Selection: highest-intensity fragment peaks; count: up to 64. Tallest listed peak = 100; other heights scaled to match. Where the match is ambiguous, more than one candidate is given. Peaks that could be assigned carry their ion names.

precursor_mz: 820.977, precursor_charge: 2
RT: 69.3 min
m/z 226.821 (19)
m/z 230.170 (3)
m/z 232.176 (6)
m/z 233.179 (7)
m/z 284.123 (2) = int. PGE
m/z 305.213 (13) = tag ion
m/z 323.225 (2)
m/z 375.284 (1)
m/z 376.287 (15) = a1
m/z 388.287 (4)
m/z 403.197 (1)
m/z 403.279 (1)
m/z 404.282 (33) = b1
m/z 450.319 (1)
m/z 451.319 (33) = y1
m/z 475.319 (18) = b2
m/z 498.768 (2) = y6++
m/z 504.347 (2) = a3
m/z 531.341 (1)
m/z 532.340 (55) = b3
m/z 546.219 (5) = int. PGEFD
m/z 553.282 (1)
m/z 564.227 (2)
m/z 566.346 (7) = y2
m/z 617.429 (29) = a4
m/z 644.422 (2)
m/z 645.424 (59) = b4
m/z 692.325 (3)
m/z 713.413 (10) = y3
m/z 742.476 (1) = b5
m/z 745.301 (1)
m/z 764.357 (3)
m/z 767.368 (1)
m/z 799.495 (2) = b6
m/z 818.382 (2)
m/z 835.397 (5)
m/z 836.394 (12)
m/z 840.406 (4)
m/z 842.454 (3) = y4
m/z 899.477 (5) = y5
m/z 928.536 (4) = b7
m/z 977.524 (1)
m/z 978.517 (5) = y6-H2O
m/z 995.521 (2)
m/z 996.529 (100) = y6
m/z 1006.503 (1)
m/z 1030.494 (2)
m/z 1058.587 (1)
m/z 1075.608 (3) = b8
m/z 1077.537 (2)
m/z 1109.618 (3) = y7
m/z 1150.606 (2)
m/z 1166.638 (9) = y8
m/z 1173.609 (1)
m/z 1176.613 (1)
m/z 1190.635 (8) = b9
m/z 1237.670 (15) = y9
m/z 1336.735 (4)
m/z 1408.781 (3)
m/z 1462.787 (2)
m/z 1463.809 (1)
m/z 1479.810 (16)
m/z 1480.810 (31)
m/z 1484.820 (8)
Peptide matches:
1. (tmtpro)-VAGIPGEFDK(tmtpro) (99%)
Chemical formula: C63[13C]14H123N13[15N]4O21
Intensity explained: 73%
Precursor neutral mass: 1639.939 Da
Residues the ladder does not order: none

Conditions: Digestion protease: trypsin. Mass spectrometer used: Orbitrap Fusion Lumos.